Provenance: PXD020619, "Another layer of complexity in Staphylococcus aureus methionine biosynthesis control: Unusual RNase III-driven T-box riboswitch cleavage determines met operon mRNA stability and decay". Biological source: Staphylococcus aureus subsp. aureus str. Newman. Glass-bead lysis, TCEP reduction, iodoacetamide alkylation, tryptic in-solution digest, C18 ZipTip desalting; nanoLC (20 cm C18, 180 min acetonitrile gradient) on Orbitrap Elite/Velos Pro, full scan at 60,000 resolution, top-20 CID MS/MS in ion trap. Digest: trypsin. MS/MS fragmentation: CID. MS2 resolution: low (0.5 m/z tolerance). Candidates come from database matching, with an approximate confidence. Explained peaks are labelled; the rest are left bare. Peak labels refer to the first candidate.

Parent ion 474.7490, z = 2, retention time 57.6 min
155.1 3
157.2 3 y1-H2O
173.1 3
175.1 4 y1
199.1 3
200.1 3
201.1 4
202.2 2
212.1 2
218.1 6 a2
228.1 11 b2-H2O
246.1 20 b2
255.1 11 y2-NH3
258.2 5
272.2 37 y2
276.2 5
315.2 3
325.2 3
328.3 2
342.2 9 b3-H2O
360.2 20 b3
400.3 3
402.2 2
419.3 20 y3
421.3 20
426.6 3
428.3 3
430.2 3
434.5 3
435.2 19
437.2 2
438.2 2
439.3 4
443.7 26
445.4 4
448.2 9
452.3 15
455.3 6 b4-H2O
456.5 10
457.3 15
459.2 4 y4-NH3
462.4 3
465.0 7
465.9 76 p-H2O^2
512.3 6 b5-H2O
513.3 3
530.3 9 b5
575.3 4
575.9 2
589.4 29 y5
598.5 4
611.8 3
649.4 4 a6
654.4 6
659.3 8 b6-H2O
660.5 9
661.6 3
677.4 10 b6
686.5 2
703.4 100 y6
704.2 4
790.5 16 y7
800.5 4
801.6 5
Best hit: (cam)-TSNLGFPR
Probability correct: 0.75
Other candidates: anything else (confidence 0.25)